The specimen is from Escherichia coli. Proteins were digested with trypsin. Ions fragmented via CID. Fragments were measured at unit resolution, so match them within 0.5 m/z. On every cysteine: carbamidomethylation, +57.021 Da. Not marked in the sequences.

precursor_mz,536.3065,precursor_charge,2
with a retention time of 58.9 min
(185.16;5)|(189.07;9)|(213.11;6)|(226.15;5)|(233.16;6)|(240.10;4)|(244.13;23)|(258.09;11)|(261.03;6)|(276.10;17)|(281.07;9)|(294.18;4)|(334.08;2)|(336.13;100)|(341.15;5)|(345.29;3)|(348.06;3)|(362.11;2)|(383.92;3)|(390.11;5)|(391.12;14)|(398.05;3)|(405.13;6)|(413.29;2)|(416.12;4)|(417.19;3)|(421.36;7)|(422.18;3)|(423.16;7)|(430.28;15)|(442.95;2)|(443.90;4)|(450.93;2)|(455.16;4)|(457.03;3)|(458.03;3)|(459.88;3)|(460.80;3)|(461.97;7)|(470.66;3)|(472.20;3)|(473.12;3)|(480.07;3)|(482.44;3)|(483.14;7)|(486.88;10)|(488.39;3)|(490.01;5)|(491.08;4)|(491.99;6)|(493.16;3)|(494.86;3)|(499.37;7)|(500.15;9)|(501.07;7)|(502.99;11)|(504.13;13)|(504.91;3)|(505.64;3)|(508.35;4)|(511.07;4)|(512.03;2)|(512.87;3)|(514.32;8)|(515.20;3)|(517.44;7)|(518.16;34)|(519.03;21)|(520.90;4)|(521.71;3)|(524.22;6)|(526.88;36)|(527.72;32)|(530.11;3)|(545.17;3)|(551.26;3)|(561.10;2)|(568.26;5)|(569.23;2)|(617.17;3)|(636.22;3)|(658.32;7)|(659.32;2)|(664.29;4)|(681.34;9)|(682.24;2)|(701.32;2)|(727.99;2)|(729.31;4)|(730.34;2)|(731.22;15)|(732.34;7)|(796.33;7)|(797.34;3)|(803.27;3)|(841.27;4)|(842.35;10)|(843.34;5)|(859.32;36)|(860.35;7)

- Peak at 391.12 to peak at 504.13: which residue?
  The observed gap, 113.01, agrees with the residue mass of leucine or isoleucine (L/I), 113.08.

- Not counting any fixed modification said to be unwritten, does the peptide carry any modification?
  No, there is none to report.

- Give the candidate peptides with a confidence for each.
  1) VLQNLLDEK (0.99)

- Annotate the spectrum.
  213.11 b2, 258.09 y2-H2O, 276.10 y2, 341.15 b3, 391.12 y3, 430.28 y7++, 455.16 b4, 486.88 y8++, 504.13 y4, 526.88 parent-H2O++, 568.26 b5, 569.23 b5 M+1, 664.29 b6-NH3, 681.34 b6, 682.24 b6 M+1, 731.22 y6, 732.34 y6 M+1, 796.33 b7, 797.34 b7 M+1, 842.35 y7-NH3, 843.34 y7-NH3 M+1, 859.32 y7, 860.35 y7 M+1

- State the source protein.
  Flagellar biosynthesis protein FlhA (flhA, P76298), residues 540 to 548.

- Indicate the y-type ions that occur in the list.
  y2, y3, y4, y6, y7 and y8.

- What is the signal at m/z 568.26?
  The annotation at m/z 568.26 is b5, which stands for the first 5 residues (VLQNL), charge 1+.